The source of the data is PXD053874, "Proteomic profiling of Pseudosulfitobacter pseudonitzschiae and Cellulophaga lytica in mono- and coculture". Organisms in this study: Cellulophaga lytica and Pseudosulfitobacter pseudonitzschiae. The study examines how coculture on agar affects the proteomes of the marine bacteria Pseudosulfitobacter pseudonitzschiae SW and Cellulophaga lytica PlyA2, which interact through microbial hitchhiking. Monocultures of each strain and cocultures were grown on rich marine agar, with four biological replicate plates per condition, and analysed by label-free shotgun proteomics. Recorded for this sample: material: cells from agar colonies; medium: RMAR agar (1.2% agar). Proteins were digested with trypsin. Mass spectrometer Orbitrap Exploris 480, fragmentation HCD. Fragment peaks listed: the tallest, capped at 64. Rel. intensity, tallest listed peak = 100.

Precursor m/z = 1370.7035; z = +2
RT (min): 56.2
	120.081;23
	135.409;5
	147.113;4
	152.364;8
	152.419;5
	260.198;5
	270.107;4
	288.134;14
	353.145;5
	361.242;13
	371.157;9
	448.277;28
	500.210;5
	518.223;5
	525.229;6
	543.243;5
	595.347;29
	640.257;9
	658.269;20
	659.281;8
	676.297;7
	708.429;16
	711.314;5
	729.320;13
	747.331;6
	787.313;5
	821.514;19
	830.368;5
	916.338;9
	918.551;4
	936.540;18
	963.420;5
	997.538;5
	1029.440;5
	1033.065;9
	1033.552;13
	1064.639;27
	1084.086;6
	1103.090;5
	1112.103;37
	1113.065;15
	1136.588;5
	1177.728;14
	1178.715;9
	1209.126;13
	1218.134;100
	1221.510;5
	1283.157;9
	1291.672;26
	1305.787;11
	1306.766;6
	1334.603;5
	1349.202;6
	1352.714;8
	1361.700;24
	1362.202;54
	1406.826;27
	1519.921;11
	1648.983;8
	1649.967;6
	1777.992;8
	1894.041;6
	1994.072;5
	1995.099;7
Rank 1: GTFPDGTATDEEITQIKDLLFSTLK
Assignment confidence: 99%
Theoretical neutral mass: 2739.3855 Da
Error: +2.5 ppm
Explained intensity: 77%
Measured neutral mass: 2739.392 Da
Order taken from the database: G1-T2, P4-D5, G6-T7, T9-D10
Ions assigned:
y1: 147.113
y2: 260.198
y3: 361.242
y4: 448.277
y5: 595.347
y6: 708.429
y7: 821.514
y8: 936.540
y9: 1064.639
y10: 1177.728
y11: 1305.787
y12: 1406.826
y13: 1519.921
y14: 1648.983
y15: 1777.992
y17: 1994.072
y17++: 997.538
y18++: 1033.065
y20++: 1112.103
y22++: 1218.134
y23++: 1291.672
b5: 518.223
b7: 676.297
b8: 747.331
b10: 963.420
b12: 1221.510
y20-H2O++: 1103.090
y22-H2O++: 1209.126
y23-NH3++: 1283.157
b3-H2O: 288.134
b5-H2O: 500.210
b8-H2O: 729.320
b9-H2O: 830.368
precursor-H2O++: 1361.700
precursor-NH3++: 1362.202
PDG internal: 270.107
PDGT internal: 371.157
PDGTAT internal: 543.243
imm F: 120.081